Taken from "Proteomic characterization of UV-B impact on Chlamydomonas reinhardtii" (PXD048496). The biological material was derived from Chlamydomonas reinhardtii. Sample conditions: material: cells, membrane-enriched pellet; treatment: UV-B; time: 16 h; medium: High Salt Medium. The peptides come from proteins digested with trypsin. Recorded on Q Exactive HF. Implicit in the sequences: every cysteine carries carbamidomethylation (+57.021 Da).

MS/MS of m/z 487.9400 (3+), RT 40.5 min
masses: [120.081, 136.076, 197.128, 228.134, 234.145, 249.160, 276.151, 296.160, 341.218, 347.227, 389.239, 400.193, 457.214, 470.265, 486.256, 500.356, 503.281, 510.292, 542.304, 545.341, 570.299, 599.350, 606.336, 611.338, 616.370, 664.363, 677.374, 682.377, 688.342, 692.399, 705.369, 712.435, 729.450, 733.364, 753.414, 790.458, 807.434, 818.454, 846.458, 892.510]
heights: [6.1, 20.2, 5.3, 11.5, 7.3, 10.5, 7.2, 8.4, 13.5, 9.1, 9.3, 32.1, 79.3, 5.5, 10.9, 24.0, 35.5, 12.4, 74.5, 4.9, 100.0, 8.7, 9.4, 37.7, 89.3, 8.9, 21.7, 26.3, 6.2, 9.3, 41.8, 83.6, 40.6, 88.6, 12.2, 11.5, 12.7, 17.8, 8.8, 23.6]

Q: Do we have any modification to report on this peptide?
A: Modifications to report: none.

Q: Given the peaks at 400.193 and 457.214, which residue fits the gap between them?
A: The gap comes to 57.021. The residue that fits is glycine (G), residue mass 57.021.

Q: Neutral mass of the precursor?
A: Using (m/z − 1.00728) × 3, the mass is 1460.798 Da.

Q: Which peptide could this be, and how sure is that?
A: RQDGIYIINLEK
Match probability: 99%

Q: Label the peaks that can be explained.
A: 136.08: Y immonium, 228.13: internal IN, 276.15: y2, 341.22: internal IIN, 389.24: y3, 400.19: b3, 457.21: b4, 486.26: y4-NH3, 503.28: y4, 542.30: a5, 570.30: b5, 616.37: y5, 705.37: a6, 729.45: y6, 733.36: b6, 892.51: y7

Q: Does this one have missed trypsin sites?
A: 1 in total, after R1.

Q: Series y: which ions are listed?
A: y2, y3, y4, y5, y6 and y7.

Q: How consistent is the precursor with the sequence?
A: The mass error is -0.4 ppm, as the calculated m/z is 487.9402.